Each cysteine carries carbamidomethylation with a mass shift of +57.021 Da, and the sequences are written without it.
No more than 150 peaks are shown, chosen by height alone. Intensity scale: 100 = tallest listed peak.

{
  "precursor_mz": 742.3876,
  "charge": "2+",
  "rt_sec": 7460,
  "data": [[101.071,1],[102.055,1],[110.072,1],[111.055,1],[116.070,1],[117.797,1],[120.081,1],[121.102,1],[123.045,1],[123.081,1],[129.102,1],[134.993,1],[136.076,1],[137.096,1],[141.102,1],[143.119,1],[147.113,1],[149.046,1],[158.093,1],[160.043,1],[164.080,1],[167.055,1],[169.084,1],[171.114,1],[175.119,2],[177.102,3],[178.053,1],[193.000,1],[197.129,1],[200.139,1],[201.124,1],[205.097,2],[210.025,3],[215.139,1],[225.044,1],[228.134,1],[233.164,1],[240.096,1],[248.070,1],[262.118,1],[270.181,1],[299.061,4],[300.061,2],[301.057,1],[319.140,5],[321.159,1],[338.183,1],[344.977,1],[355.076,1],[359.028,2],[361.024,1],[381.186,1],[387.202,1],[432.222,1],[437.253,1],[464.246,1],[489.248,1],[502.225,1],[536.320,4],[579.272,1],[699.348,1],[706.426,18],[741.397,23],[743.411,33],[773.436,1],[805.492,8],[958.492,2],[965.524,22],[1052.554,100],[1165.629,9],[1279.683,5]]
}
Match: GFNISCVGIVVYR
Confidence in the match: high, 99%
Alternative assignments: none
Calculated mass: 1482.7653 Da
Matched intensity: 69%
Backbone bonds with an ion: 10 of 12
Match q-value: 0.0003
Protein: ADP,ATP carrier protein (ABT, P27080)
Location: 178-190
Protein's organism: Chlamydomonas reinhardtii
Measured neutral mass: 1482.761 Da
Stretches of unproven order: G1-F2, G8-I9
Annotation:
ion	m/z
imm. F	120.081
imm. Y	136.076
int(GI-CO)	143.119
y1-NH3	158.093
int(GI)	171.114
y1	175.119
a2	177.102
int(NI-CO)	200.139
int(IS)	201.124
b2	205.097
int(NI)	228.134
int(SC)	248.070
int(FN)	262.118
int(VGI)	270.181
b3	319.140
y2-NH3	321.159
y2	338.183
b4	432.222
y3	437.253
b5-NH3	502.225
y4	536.320
y6	706.426
y7	805.492
y8	965.524
y9	1052.554
y10	1165.629
y11	1279.683

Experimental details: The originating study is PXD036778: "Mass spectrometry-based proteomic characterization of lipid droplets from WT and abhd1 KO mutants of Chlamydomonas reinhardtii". The sample was sourced from Chlamydomonas reinhardtii. Conditions of this sample: material: isolated lipid droplets; treatment: nitrogen starvation; genotype: abhd1-1 knockout. Proteolytic enzyme: trypsin. Data acquired on Q Exactive HF.